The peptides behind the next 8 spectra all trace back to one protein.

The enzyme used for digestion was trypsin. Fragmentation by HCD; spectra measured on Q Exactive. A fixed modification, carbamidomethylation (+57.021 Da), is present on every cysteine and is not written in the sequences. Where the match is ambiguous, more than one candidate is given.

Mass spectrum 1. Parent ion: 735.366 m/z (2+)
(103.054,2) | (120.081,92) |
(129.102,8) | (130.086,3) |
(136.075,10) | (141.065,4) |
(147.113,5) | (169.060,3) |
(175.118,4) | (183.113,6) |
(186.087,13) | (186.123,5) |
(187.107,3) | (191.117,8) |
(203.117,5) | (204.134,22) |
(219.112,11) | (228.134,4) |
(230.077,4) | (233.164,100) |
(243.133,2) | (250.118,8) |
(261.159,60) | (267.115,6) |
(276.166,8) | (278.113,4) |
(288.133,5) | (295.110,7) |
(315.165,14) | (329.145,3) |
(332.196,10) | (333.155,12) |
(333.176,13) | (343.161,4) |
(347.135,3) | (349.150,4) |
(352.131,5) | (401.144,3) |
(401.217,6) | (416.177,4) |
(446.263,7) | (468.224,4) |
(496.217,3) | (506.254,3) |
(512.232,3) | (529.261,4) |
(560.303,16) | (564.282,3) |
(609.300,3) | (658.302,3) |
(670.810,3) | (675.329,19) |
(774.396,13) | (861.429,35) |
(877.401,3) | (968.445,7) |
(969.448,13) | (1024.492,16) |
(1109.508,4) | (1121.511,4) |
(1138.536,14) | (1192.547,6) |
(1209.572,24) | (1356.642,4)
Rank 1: IFANYSVDNLEGK
How sure: 0.99
Annotation:
* 233.164 = a2
* 120.081 = Imm-F
* 261.159 = b2
* 861.429 = y8
* 1209.572 = y11
* 204.134 = y2
* 675.329 = y6
* 560.303 = y5
* 315.165 = y3-H2O
* 1138.536 = y10
* 774.396 = y7
* 186.087 = int AN
* 333.176 = y3
* 333.155 = int FAN
* 219.112 = int FA
* 136.075 = Imm-Y
* 332.196 = b3
* 129.102 = y1-H2O
* 250.118 = int NY-CO
* 191.117 = int FA-CO
* 446.263 = y4
* 1192.547 = y11-NH3
* 186.123 = y2-H2O
* 147.113 = y1
* 230.077 = int DN
* 278.113 = int NY
* 1121.511 = y10-NH3
* 343.161 = int DNL
* 1356.642 = y12
* 349.150 = int ANY
* 416.177 = int SVDN
* 228.134 = int NL
* 658.302 = y6-NH3
* 130.086 = y1-NH3
* 187.107 = y2-NH3
* 609.300 = b5
* 329.145 = int VDN
* 496.217 = int FANY
* 243.133 = int LE

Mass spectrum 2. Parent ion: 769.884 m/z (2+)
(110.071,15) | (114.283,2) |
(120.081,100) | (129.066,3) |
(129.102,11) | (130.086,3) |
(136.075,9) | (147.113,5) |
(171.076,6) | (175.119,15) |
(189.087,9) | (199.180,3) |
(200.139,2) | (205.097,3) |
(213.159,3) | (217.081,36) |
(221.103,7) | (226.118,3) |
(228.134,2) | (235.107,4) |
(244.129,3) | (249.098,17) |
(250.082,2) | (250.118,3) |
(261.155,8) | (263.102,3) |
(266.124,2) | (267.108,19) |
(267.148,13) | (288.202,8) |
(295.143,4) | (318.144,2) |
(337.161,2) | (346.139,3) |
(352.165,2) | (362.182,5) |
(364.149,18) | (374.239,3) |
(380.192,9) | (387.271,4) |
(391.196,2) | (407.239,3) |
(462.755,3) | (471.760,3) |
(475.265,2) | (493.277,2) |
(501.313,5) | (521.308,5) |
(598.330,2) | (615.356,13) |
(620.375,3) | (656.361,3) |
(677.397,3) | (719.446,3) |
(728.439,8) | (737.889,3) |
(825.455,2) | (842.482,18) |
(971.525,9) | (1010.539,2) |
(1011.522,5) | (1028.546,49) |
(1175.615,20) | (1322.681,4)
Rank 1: TDFFGENLNNVLR
How sure: 0.99
Annotation:
* 120.081 = Imm-F
* 1028.546 = y9
* 217.081 = b2
* 1175.615 = y10
* 842.482 = y7
* 364.149 = b3
* 175.119 = y1
* 615.356 = y5
* 267.148 = int FF-CO
* 971.525 = y8
* 189.087 = a2
* 288.202 = y2
* 728.439 = y6
* 1011.522 = y9-NH3
* 501.313 = y4
* 295.143 = int FF
* 235.107 = int DF-CO
* 1322.681 = y11
* 387.271 = y3
* 346.139 = b3-H2O
* 263.102 = int DF
* 213.159 = int VL
* 205.097 = int FG
* 228.134 = int NL
* 1010.539 = y9-H2O
* 825.455 = y7-NH3
* 200.139 = int NL-CO
* 598.330 = y5-NH3
* 352.165 = int FFG
Likely also present: EHILLAHQVGVNYIVVFLNK (3+, m/z 769.44): y1 147.113, y2 261.155, b2 267.108, y3 374.239, b3 380.192, b4 493.277, y4 521.308, y5 620.375, b6 677.397, y6 719.446

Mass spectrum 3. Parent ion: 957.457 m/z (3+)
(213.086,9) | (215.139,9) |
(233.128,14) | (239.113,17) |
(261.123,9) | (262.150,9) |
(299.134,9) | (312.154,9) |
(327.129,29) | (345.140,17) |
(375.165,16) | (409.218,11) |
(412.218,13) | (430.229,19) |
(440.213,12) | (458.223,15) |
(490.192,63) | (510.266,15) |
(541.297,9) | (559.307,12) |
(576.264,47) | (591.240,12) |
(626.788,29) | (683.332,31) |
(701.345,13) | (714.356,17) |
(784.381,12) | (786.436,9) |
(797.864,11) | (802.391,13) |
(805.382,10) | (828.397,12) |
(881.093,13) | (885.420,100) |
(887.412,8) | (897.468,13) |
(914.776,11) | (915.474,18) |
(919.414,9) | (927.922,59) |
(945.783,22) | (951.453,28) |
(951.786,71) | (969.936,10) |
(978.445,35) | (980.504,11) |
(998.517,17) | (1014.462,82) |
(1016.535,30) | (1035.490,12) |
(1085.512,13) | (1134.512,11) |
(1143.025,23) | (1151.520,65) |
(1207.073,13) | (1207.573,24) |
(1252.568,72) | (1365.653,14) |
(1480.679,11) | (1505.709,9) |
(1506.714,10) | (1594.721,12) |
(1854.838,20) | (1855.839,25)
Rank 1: ETGGLKDTITPYNDITHEGNGFTFSR
How sure: 0.99
Annotation:
* 885.420 = y8
* 1014.462 = y9
* 1252.568 = y11
* 951.786 = parent-NH3+++
* 1151.520 = y10
* 490.192 = int PYND
* 927.922 = y16++
* 576.264 = y10++
* 978.445 = y17++
* 683.332 = y12++
* 626.788 = y11++
* 327.129 = b4-H2O
* 951.453 = parent-H2O+++
* 1855.839 = y16 isotope
* 1207.573 = y21++ isotope
* 1143.025 = y20++
* 1854.838 = y16
* 430.229 = a5
* 915.474 = b9
* 998.517 = b10-H2O
* 345.140 = b4
* 239.113 = int TH
* 714.356 = y6
* 375.165 = int PYN
* 458.223 = b5
* 510.266 = y4
* 1365.653 = y12
* 233.128 = int PY-CO
* 701.345 = b7
* 1085.512 = y19++
* 897.468 = b9-H2O
* 802.391 = b8
* 1207.073 = y21++
* 440.213 = b5-H2O
* 1594.721 = y14
* 828.397 = y7
* 784.381 = b8-H2O
* 797.864 = y14++
* 1480.679 = y13
* 409.218 = y3
* 969.936 = y17-NH3++
* 1506.714 = b14 isotope
* 1505.709 = b14
* 262.150 = y2
* 919.414 = y16-NH3++
* 215.139 = int TI
* 213.086 = b2-H2O
* 261.123 = int PY

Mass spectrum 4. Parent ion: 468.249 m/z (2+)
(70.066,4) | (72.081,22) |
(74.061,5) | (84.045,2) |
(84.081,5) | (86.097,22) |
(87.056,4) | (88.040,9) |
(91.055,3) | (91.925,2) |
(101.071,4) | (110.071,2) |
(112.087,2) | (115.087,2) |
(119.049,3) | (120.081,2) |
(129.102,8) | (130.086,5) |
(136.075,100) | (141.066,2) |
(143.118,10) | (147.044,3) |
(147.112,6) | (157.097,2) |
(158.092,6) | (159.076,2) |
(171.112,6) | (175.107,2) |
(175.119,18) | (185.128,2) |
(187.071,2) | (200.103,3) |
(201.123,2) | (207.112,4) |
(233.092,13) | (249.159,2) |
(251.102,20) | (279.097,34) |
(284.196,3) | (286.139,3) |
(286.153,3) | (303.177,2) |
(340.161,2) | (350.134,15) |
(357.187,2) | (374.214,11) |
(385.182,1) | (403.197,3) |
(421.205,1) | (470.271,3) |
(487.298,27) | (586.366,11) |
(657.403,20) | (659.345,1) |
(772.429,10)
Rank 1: YDAVLAQR
How sure: 0.99
Annotation:
* 136.075 = Imm-Y
* 279.097 = b2
* 487.298 = y4
* 72.081 = Imm-V
* 86.097 = Imm-L/I
* 251.102 = a2
* 657.403 = y6
* 175.119 = y1
* 350.134 = b3
* 586.366 = y5
* 374.214 = y3
* 772.429 = y7
* 143.118 = int AV-CO
* 88.040 = Imm-D
* 158.092 = y1-NH3
* 171.112 = int AV
* 101.071 = Imm-Q
* 200.103 = int AQ
* 286.153 = y2-NH3
* 286.139 = int DAV
* 470.271 = y4-NH3
* 284.196 = int AVL
* 357.187 = y3-NH3
* 185.128 = int LA
* 112.087 = Imm-R-NH3
* 303.177 = y2
* 187.071 = int DA
* 84.045 = Imm-Q-NH3
* 159.076 = int DA-CO

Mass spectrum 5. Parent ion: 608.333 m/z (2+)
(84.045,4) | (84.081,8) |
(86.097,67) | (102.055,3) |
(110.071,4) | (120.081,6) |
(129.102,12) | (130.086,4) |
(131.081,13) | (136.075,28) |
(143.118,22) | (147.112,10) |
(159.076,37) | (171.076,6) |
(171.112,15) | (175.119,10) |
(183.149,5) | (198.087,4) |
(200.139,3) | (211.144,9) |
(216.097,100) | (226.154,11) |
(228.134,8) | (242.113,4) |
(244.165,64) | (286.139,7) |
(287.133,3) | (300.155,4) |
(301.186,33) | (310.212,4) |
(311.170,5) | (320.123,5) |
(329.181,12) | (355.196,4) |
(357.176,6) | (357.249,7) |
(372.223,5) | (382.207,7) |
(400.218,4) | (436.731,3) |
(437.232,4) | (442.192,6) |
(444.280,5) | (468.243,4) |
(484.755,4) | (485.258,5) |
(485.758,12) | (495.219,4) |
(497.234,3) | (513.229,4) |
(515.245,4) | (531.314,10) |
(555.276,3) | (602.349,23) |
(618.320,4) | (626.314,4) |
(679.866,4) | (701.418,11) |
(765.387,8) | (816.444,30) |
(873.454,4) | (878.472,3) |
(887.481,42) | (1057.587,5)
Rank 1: TGGLADVASSLPK
How sure: 0.99
Annotation:
* 216.097 = b3
* 86.097 = Imm-L/I
* 244.165 = y2
* 887.481 = y9
* 159.076 = b2
* 301.186 = a4
* 816.444 = y8
* 602.349 = y6
* 143.118 = int GL-CO
* 171.112 = int GL
* 131.081 = a2
* 129.102 = y1-H2O
* 329.181 = b4
* 226.154 = y2-H2O
* 701.418 = y7
* 147.112 = y1
* 531.314 = y5
* 211.144 = int LP
* 228.134 = int GGL
* 84.081 = Imm-K-NH3
* 357.249 = y3
* 382.207 = b5-H2O
* 286.139 = int ADV
* 357.176 = int GLAD
* 372.223 = a5
* 183.149 = int LP-CO
* 1057.587 = y11
* 444.280 = y4
* 311.170 = b4-H2O
* 130.086 = y1-NH3
* 400.218 = b5
* 198.087 = b3-H2O
* 300.155 = int LAD
* 515.245 = b6
* 497.234 = b6-H2O

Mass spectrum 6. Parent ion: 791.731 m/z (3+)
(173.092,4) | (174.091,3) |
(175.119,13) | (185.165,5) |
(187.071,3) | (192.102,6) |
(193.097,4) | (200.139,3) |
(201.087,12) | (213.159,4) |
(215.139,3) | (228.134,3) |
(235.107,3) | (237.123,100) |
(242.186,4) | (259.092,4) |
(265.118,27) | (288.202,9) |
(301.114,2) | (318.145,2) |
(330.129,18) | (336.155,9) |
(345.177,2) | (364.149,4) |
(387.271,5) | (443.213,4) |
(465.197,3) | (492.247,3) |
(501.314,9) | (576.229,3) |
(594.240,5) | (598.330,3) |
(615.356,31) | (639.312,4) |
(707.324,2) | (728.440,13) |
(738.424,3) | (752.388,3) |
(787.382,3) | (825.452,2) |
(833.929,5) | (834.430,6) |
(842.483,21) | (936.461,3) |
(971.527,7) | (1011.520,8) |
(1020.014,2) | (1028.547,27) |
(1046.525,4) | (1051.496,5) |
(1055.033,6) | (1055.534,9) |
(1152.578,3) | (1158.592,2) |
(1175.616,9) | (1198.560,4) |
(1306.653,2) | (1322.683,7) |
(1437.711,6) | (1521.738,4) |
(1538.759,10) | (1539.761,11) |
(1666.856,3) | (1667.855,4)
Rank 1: TYAEEIKTDFFGENLNNVLR
How sure: 0.99
Annotation:
* 237.123 = a2
* 615.356 = y5
* 1028.547 = y9
* 265.118 = b2
* 842.483 = y7
* 330.129 = int AEE
* 728.440 = y6
* 175.119 = y1
* 201.087 = int AE
* 1539.761 = y13 isotope
* 1538.759 = y13
* 1175.616 = y10
* 1055.534 = y18++ isotope
* 288.202 = y2
* 501.314 = y4
* 336.155 = b3
* 1011.520 = y9-NH3
* 1322.683 = y11
* 971.527 = y8
* 1055.033 = y18++
* 834.430 = y14++ isotope
* 1437.711 = y12
* 185.165 = int VL-CO
* 1051.496 = b9
* 833.929 = y14++
* 594.240 = b5
* 387.271 = y3
* 364.149 = int YAE
* 259.092 = int EE
* 242.186 = int IK
* 1046.525 = y18-NH3++
* 1198.560 = b10
* 443.213 = int AEEI
* 213.159 = int VL
* 1667.855 = y14 isotope
* 173.092 = int AE-CO
* 1521.738 = y13-NH3
* 598.330 = y5-NH3
* 187.071 = int GE
* 465.197 = b4
* 235.107 = int YA
* 492.247 = int KTDF
* 576.229 = b5-H2O
* 1666.856 = y14
* 936.461 = b8
* 200.139 = int NL-CO
* 228.134 = int NL
* 301.114 = int GEN
* 825.452 = y7-NH3
* 318.145 = b3-H2O
* 707.324 = b6
* 345.177 = int KTD
* 1158.592 = y10-NH3

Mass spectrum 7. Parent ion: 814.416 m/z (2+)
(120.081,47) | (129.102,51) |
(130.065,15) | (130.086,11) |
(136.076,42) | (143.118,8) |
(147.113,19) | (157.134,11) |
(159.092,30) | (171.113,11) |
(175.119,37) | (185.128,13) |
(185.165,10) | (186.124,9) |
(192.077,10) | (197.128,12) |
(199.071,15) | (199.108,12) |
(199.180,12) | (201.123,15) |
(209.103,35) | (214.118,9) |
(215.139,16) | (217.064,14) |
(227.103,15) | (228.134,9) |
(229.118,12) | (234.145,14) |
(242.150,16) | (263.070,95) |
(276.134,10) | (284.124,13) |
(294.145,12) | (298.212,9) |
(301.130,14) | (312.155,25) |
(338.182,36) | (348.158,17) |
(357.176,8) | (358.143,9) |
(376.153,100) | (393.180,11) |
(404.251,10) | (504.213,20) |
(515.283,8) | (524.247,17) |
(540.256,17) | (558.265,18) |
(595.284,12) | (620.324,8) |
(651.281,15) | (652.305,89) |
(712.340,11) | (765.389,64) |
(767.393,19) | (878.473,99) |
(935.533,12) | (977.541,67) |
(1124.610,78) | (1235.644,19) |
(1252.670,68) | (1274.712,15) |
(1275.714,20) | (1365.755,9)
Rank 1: M[Oxidation]DIQFVLLGAGEYR
How sure: 0.99
Annotation:
* 376.153 = b3
* 878.473 = y8
* 263.070 = b2
* 652.305 = y6
* 1124.610 = y10
* 1252.670 = y11
* 977.541 = y9
* 765.389 = y7
* 120.081 = Imm-F
* 136.076 = Imm-Y
* 175.119 = y1
* 338.182 = y2
* 312.155 = b3-CH4SO
* 504.213 = b4
* 1235.644 = y11-NH3
* 348.158 = a3
* 524.247 = y4
* 242.150 = int IQ
* 199.071 = b2-CH4SO
* 651.281 = b5
* 201.123 = int DI-CO
* 229.118 = int DI
* 595.284 = y5
* 171.113 = int LG
* 276.134 = int QF
* 358.143 = b3-H2O
* 1365.755 = y12
* 143.118 = int LG-CO
* 357.176 = int DIQ

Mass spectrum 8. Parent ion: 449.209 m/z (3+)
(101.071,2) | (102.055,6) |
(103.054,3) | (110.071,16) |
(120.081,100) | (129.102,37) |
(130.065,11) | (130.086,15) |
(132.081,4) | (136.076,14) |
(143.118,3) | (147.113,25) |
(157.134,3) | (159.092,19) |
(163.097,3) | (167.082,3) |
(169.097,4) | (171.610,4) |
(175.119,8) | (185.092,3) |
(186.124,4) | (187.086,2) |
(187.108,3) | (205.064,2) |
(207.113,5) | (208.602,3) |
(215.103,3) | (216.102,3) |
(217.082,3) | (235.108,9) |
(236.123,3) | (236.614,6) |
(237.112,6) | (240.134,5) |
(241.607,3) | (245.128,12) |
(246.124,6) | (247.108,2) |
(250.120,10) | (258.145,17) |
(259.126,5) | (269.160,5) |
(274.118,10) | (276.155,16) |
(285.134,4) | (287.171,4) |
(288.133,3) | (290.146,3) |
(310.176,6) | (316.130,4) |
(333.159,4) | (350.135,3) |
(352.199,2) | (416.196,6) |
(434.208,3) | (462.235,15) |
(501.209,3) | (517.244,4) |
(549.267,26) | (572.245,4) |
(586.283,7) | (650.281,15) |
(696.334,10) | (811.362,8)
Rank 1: KGM[Oxidation]TTDFSWEK
How sure: 0.99
Annotation:
* 120.081 = Imm-F
* 129.102 = y1-H2O
* 549.267 = y4
* 147.113 = y1
* 159.092 = Imm-W
* 258.145 = y2-H2O
* 276.155 = y2
* 130.086 = y1-NH3
* 462.235 = y3
* 650.281 = b6
* 696.334 = y5
* 274.118 = int SW
* 235.108 = int FS
* 811.362 = y6
* 586.283 = b6-CH4SO
* 246.124 = int SW-CO
* 102.055 = Imm-E
* 416.196 = b4-H2O
* 259.126 = y2-NH3
* 269.160 = b3-CH4SO
* 207.113 = int FS-CO
* 169.097 = b2-NH3
* 316.130 = b3-NH3
* 517.244 = b5-H2O
* 186.124 = b2
* 333.159 = b3
* 217.082 = int TD
* 434.208 = b4
* 350.135 = int DFS
* 167.082 = b3++
* 208.602 = b4-H2O++
* 205.064 = int GM[Oxidation]

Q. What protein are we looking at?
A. Glycogen synthase (glgA, A3DC42, Acetivibrio thermocellus).

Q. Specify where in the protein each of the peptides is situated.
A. TGGLADVASSLPK (19-31), TYAEEIKTDFFGENLNNVLR (220-239), TDFFGENLNNVLR (227-239), IFANYSVDNLEGK (265-277), MDIQFVLLGAGEYR (324-337), YDAVLAQR (359-366), ETGGLKDTITPYNDITHEGNGFTFSR (401-426), KGMTTDFSWEK (455-465).

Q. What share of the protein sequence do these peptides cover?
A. A total of 105 of 480 residues (22%).